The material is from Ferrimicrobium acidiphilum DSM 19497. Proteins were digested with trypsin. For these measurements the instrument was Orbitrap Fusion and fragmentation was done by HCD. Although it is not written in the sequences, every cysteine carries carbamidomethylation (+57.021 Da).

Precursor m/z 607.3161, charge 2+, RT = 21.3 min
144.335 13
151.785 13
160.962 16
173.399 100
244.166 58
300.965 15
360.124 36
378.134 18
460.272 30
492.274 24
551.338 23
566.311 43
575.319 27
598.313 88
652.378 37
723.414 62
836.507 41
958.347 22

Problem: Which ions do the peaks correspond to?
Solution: 244.166 is y2; 551.338 is y5; 652.378 is y6; 723.414 is y7; 836.507 is y8; 492.274 is y9^2; 378.134 is b3; 460.272 is y9-CH4SO^2; 360.124 is b3-H2O; 575.319 is precursor-CH4SO^2; 598.313 is precursor-H2O^2

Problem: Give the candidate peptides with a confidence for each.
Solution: ETM(ox)LATGHLPK [99%]

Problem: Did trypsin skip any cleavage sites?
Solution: There are none.

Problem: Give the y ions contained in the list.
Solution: y2, y5, y6, y7, y8 and y9.

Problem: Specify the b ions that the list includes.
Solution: b3.